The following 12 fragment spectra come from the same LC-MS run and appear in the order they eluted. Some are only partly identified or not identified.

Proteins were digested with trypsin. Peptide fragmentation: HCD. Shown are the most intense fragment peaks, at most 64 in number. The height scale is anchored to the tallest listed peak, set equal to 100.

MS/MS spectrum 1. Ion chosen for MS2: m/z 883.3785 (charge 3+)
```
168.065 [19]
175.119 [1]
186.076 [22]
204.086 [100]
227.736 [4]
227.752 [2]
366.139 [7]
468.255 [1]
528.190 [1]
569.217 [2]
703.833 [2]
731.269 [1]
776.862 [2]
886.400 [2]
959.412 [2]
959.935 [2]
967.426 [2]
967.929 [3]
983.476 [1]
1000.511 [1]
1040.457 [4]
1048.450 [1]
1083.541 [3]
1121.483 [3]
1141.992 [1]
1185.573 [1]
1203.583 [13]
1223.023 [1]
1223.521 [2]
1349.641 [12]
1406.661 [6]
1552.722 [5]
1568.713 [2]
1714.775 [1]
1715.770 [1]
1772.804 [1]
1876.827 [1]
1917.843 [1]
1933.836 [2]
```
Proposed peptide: unidentified
Precursor neutral mass: 2647.114 Da

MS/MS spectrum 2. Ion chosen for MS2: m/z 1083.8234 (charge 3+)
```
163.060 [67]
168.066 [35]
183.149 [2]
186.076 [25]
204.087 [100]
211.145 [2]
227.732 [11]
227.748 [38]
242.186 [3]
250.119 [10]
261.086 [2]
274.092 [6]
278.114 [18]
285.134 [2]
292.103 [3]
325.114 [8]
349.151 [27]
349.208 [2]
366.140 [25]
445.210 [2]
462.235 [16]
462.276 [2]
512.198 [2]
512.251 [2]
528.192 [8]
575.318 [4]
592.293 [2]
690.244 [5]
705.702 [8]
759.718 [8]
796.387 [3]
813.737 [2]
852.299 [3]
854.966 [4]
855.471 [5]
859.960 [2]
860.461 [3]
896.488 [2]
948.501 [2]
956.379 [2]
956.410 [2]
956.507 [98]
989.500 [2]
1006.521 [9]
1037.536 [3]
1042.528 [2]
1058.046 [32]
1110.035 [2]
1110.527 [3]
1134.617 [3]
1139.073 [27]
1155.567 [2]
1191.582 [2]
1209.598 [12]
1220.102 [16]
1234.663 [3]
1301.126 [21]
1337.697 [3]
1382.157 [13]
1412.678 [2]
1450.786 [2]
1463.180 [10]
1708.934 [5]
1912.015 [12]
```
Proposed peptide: NYAIIKPIGFNETTK with an N-glycan of about 1541 Da, composition not settled, good, 90%
Precursor neutral mass: 3248.448 Da
Ion assignments: 349.208 [y3], 592.293 [y5], 796.387 [y7], 1006.521 [y9], 1134.617 [y10], 278.114 [b2], 349.151 [b3], 462.235 [b4], 575.318 [b5], 989.500 [y9-NH3], 261.086 [b2-NH3], 445.210 [b4-NH3], 250.119 [a2], 168.066 [HexNAc-2H2O], 186.076 [HexNAc-H2O], 204.087 [HexNAc], 366.140 [HexHexNAc], 528.192 [Hex2HexNAc], 705.702 [Y2³⁺], 759.718 [Y3³⁺], 813.737 [Y4³⁺], 854.966 [Y0²⁺], 956.507 [Y1²⁺], 1058.046 [Y2²⁺], 1139.073 [Y3²⁺], 1220.102 [Y4²⁺], 1301.126 [Y5²⁺], 1708.934 [Y0], 1912.015 [Y1], 183.149 [internal-PI-CO], 211.145 [internal-PI], 242.186 [internal-IK], 855.471 [Y0²⁺ 13C]

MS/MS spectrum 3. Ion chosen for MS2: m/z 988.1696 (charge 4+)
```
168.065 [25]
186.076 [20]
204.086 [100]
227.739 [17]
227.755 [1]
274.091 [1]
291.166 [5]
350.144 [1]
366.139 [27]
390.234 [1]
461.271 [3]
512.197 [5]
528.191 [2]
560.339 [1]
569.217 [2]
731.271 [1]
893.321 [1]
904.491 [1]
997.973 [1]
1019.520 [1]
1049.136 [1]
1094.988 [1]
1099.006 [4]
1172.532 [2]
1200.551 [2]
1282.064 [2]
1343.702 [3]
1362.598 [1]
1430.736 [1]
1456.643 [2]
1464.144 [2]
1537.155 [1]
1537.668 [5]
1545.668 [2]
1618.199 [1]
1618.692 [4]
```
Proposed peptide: TNSTC(cam)SPNLDAC(cam)LVAVSGK carrying about 1956 Da of N-glycan of unsettled composition, good, 90%
Precursor neutral mass: 3948.649 Da
Ion assignments: 291.166 [y3], 390.234 [y4], 461.271 [y5], 560.339 [y6], 904.491 [y9], 1019.520 [y10], 1343.702 [y13], 1430.736 [y14], 731.271 [b7-NH3], 168.065 [HexNAc-2H2O], 186.076 [HexNAc-H2O], 204.086 [HexNAc], 366.139 [HexHexNAc], 512.197 [HexHexNAcFuc], 528.191 [Hex2HexNAc], 1099.006 [Y1²⁺], 1200.551 [Y2²⁺], 1362.598 [Y4²⁺]

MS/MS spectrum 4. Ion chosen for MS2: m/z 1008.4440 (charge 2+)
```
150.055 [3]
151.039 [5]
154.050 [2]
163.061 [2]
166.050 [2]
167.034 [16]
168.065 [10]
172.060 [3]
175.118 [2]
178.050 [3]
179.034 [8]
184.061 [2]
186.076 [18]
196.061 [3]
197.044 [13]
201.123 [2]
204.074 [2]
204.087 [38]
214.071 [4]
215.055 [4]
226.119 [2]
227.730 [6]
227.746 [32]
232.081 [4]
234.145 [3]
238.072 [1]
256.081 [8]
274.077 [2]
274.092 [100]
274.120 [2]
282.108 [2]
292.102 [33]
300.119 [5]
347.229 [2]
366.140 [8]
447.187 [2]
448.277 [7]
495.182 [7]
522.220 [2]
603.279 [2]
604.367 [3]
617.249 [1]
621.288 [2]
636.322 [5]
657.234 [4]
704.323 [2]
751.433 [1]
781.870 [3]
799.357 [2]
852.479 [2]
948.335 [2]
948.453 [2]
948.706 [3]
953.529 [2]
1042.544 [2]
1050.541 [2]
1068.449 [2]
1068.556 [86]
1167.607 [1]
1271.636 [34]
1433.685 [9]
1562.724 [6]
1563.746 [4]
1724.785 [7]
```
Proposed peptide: DTTFGVTLSK, carrying O-linked sugar of composition HexNAc1Hex1NeuAc2 (+947.323 Da) at an undetermined site, good, 90%
Precursor neutral mass: 2014.873 Da
Ion assignments: 234.145 [y2], 347.229 [y3], 448.277 [y4], 604.367 [y6], 751.433 [y7], 852.479 [y8], 953.529 [y9], 522.220 [b5], 621.288 [b6], 300.119 [b3-H2O], 447.187 [b4-H2O], 603.279 [b6-H2O], 704.323 [b7-H2O], 168.065 [HexNAc-2H2O], 186.076 [HexNAc-H2O], 204.087 [HexNAc], 274.092 [NeuAc-H2O], 292.102 [NeuAc], 366.140 [HexHexNAc], 636.322 [Y1²⁺], 657.234 [HexHexNAcNeuAc], 1068.556 [Y0], 1271.636 [Y1], 201.123 [internal-VT]

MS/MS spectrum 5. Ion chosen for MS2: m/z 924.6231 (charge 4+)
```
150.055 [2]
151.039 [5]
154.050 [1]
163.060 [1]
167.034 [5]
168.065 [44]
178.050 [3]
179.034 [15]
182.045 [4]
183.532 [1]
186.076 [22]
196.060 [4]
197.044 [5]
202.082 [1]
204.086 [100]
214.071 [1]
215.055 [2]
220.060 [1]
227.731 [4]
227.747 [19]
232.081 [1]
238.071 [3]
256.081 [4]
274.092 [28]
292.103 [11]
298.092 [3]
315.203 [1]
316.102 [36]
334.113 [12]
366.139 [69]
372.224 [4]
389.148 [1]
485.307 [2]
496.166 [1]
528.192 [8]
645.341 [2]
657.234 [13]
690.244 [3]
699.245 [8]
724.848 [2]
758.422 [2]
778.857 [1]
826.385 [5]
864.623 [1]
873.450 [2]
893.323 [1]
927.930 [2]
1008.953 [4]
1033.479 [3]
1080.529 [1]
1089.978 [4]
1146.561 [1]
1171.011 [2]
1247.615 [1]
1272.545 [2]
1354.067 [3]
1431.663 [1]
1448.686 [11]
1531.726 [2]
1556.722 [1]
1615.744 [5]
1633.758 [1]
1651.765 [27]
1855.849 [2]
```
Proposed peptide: N(HexNAc5Hex4NeuAc2)STLC(cam)DLC(cam)IGPAK picked at isotope +1, good, 90%
Molecular formula: C145H240N24O82S2
Backbone bonds with an ion: 9 of 12
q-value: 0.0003
Precursor neutral mass: 3694.463 Da (M+1 peak)
Ion assignments: 315.203 [y3], 372.224 [y4], 485.307 [y5], 645.341 [y6], 758.422 [y7], 873.450 [y8], 1033.479 [y9], 1146.561 [y10], 1247.615 [y11], 202.082 [b2], 168.065 [HexNAc-2H2O], 186.076 [HexNAc-H2O], 204.086 [HexNAc], 274.092 [NeuAc-H2O], 292.103 [NeuAc], 366.139 [HexHexNAc], 528.192 [Hex2HexNAc], 657.234 [HexHexNAcNeuAc], 724.848 [Y0²⁺], 826.385 [Y1²⁺], 927.930 [Y2²⁺], 1008.953 [Y3²⁺], 1089.978 [Y4²⁺], 1171.011 [Y5²⁺], 1448.686 [Y0], 1651.765 [Y1], 389.148 [internal-LC(cam)D]

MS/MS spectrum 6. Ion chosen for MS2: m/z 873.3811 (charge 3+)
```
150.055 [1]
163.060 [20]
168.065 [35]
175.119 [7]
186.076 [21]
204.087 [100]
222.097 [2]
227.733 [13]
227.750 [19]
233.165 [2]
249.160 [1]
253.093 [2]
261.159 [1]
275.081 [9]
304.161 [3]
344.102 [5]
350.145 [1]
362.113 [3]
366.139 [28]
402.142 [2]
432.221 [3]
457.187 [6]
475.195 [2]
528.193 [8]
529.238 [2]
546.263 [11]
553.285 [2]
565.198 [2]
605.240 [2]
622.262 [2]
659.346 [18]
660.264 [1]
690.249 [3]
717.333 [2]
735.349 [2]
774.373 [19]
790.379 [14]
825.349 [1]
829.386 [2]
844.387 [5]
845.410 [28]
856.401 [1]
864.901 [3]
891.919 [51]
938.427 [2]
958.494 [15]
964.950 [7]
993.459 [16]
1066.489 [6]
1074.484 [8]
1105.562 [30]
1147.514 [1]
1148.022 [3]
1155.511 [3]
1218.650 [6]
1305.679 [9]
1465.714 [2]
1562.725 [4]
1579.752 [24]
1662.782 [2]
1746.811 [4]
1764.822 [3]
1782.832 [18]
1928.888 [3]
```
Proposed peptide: N(HexNAc2Hex3Fuc1)C(cam)SIFLADINQER, good, 90%
Molecular formula: C106H172N22O52S
Backbone bonds with an ion: 12 of 12
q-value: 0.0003
Precursor neutral mass: 2617.121 Da
Ion assignments: 175.119 [y1], 304.161 [y2], 432.221 [y3], 546.263 [y4], 659.346 [y5], 774.373 [y6], 845.410 [y7], 958.494 [y8], 1105.562 [y9], 553.285 [y9²⁺], 1218.650 [y10], 1305.679 [y11], 1465.714 [y12], 275.081 [b2], 362.113 [b3], 475.195 [b4], 622.262 [b5], 735.349 [b6], 529.238 [y4-NH3], 344.102 [b3-H2O], 457.187 [b4-H2O], 605.240 [b5-NH3], 717.333 [b6-H2O], 168.065 [HexNAc-2H2O], 186.076 [HexNAc-H2O], 204.087 [HexNAc], 366.139 [HexHexNAc], 528.193 [Hex2HexNAc], 790.379 [Y0²⁺], 891.919 [Y1²⁺], 964.950 [Y1+Fuc²⁺], 993.459 [Y2²⁺], 1066.489 [Y2+Fuc²⁺], 1074.484 [Y3²⁺], 1155.511 [Y4²⁺], 1579.752 [Y0], 1782.832 [Y1], 1928.888 [Y1+Fuc], 233.165 [internal-IF-CO], 261.159 [internal-IF]

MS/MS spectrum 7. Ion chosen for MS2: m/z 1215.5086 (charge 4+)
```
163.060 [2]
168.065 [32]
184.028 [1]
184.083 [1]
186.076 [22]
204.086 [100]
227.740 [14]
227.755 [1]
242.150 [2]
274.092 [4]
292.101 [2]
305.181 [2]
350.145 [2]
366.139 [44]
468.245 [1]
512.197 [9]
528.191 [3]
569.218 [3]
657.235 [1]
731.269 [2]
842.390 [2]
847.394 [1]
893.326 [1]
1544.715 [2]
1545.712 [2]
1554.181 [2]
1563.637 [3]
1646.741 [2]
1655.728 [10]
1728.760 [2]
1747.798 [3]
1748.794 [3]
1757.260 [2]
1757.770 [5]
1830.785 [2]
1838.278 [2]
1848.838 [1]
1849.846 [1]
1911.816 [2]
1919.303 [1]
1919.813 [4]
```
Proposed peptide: none found
Precursor neutral mass: 4858.005 Da

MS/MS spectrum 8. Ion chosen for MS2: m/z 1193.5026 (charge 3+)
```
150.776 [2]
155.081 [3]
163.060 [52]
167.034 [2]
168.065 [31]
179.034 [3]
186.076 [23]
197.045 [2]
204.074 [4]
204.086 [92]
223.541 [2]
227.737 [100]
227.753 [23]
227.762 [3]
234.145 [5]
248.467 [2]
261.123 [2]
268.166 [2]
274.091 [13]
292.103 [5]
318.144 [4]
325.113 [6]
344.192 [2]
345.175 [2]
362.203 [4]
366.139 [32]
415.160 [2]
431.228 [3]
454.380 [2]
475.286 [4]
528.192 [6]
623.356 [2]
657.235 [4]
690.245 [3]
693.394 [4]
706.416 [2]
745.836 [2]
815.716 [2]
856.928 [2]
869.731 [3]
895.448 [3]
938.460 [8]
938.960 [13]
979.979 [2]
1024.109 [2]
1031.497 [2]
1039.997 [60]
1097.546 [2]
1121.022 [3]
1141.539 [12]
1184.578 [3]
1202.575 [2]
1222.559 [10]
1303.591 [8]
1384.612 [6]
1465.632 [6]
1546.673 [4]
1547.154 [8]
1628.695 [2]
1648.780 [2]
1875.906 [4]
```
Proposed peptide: YPGIFNSTTSDAFLQSK with an N-glycan of about 1703 Da, composition not settled, good, 90%
Precursor neutral mass: 3577.486 Da
Ion assignments: 234.145 [y2], 362.203 [y3], 475.286 [y4], 693.394 [y6], 895.448 [y8], 1097.546 [y10], 1184.578 [y11], 856.928 [y16²⁺], 261.123 [b2], 318.144 [b3], 431.228 [b4], 344.192 [y3-H2O], 345.175 [y3-NH3], 1384.612 [b13-NH3], 168.065 [HexNAc-2H2O], 186.076 [HexNAc-H2O], 204.086 [HexNAc], 366.139 [HexHexNAc], 528.192 [Hex2HexNAc], 938.460 [Y0²⁺], 1039.997 [Y1²⁺], 1141.539 [Y2²⁺], 1222.559 [Y3²⁺], 1303.591 [Y4²⁺], 1875.906 [Y0], 155.081 [internal-PG], 268.166 [internal-PGI], 938.960 [Y0²⁺ 13C]

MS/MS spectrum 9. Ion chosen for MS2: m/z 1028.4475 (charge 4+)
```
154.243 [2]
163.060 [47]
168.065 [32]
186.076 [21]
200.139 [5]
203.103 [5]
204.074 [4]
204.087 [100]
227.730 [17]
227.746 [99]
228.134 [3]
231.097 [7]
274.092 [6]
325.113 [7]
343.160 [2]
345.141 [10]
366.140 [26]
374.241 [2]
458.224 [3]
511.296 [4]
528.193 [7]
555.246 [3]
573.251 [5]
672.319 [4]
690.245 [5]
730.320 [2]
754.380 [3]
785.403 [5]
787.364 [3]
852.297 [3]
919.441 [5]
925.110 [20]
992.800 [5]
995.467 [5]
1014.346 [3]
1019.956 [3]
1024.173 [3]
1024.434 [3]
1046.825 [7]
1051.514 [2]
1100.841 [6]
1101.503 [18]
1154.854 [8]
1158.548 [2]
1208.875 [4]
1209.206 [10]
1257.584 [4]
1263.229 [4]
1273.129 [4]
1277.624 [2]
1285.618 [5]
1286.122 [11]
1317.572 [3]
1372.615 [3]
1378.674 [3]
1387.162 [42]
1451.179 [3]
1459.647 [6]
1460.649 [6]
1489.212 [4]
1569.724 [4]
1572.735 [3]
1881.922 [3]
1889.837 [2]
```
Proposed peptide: TENLDVIVNISDTESWDQHVQK with an N-glycan of about 1541 Da, composition not settled, good, 90%
Precursor neutral mass: 4109.761 Da
Ion assignments: 374.241 [y3], 511.296 [y4], 754.380 [y6], 1257.584 [y10], 1372.615 [y11], 1459.647 [y12], 730.320 [y12²⁺], 1572.735 [y13], 231.097 [b2], 345.141 [b3], 458.224 [b4], 573.251 [b5], 672.319 [b6], 785.403 [b7], 555.246 [b5-H2O], 203.103 [a2], 168.065 [HexNAc-2H2O], 186.076 [HexNAc-H2O], 204.087 [HexNAc], 366.140 [HexHexNAc], 528.193 [Hex2HexNAc], 925.110 [Y1³⁺], 992.800 [Y2³⁺], 1046.825 [Y3³⁺], 1100.841 [Y4³⁺], 1154.854 [Y5³⁺], 1285.618 [Y0²⁺], 1387.162 [Y1²⁺], 1569.724 [Y3²⁺], 200.139 [internal-NL-CO], 228.134 [internal-NL], 343.160 [internal-NLD], 1286.122 [Y0²⁺ 13C], 1460.649 [y12 13C]

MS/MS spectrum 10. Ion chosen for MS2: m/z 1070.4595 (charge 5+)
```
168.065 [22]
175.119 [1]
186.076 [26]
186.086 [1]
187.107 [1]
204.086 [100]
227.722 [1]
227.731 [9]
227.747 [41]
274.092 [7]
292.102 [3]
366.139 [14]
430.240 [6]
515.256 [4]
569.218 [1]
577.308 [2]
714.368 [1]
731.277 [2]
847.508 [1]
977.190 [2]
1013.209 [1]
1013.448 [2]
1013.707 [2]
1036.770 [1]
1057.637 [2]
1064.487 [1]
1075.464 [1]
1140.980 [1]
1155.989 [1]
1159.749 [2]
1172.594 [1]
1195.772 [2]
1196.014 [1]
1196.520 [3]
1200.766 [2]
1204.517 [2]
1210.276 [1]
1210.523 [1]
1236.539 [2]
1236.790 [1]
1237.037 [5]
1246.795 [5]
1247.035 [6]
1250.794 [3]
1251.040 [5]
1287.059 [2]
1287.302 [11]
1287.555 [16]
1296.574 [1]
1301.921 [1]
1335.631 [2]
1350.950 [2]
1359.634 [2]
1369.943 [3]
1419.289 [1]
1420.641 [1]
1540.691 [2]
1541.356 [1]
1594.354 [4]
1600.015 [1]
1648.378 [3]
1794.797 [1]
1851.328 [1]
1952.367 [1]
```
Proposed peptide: unidentified
Precursor neutral mass: 5347.261 Da

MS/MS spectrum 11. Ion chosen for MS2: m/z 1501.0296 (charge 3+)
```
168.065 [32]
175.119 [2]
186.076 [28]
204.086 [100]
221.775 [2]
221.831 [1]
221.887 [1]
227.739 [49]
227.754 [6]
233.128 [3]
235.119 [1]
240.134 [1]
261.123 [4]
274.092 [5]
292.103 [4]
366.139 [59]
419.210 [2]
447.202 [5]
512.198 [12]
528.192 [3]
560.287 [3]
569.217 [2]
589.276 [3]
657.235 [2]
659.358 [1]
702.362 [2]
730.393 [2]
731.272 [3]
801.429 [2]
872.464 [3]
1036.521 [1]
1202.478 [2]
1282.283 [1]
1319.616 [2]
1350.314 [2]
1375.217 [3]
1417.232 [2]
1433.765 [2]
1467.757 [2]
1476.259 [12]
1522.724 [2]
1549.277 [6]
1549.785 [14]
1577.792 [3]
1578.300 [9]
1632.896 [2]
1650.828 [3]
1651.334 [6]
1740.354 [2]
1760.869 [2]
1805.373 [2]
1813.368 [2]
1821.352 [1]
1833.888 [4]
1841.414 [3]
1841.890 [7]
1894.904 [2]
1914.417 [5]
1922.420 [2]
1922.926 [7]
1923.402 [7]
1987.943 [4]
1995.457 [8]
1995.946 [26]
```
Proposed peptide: AAPYWIVAPHNLVLSPGENGTLIC(cam)R carrying about 1753 Da of N-glycan of unsettled composition, good, 90%
Precursor neutral mass: 4500.067 Da
Ion assignments: 175.119 [y1], 240.134 [b3], 589.276 [b5], 702.362 [b6], 801.429 [b7], 872.464 [b8], 1632.896 [b15], 168.065 [HexNAc-2H2O], 186.076 [HexNAc-H2O], 204.086 [HexNAc], 366.139 [HexHexNAc], 512.198 [HexHexNAcFuc], 528.192 [Hex2HexNAc], 1476.259 [Y1²⁺], 1549.277 [Y1+Fuc²⁺], 1577.792 [Y2²⁺], 1650.828 [Y2+Fuc²⁺], 233.128 [internal-PY-CO], 235.119 [internal-PH], 261.123 [internal-PY], 447.202 [internal-PYW], 560.287 [internal-PYWI], 659.358 [internal-PYWIV], 730.393 [internal-PYWIVA], 1549.785 [Y1+Fuc²⁺ 13C], 1578.300 [Y2²⁺ 13C], 1651.334 [Y2+Fuc²⁺ 13C]

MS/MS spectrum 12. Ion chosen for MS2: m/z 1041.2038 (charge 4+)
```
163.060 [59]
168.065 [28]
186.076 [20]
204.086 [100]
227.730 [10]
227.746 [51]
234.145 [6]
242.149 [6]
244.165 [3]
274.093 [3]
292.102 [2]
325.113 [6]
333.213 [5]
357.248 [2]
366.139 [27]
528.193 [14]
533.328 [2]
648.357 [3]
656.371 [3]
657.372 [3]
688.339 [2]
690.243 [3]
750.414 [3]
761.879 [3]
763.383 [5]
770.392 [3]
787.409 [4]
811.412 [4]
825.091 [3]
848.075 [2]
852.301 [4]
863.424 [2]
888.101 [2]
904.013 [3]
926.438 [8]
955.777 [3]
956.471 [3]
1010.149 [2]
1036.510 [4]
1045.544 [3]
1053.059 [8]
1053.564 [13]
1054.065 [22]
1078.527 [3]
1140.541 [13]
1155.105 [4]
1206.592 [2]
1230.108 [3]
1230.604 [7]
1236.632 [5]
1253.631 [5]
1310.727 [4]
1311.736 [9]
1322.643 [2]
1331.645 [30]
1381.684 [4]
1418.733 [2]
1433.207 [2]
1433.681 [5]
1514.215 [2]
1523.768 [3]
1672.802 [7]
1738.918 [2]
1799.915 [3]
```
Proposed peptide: IQFGGANVSGFQIVDYDDSLVSK, glycosylated (about 1703 Da of glycan, composition uncertain), good, 90%
Precursor neutral mass: 4160.786 Da
Ion assignments: 234.145 [y2], 333.213 [y3], 533.328 [y5], 648.357 [y6], 763.383 [y7], 926.438 [y8], 1140.541 [y10], 1253.631 [y11], 1381.684 [y12], 1672.802 [y15], 242.149 [b2], 688.339 [b7], 787.409 [b8], 1078.527 [b11], 1206.592 [b12], 1418.733 [b14], 168.065 [HexNAc-2H2O], 186.076 [HexNAc-H2O], 204.086 [HexNAc], 366.139 [HexHexNAc], 528.193 [Hex2HexNAc], 888.101 [Y1³⁺], 1230.108 [Y0²⁺], 1331.645 [Y1²⁺], 1514.215 [Y3²⁺], 1230.604 [Y0²⁺ 13C]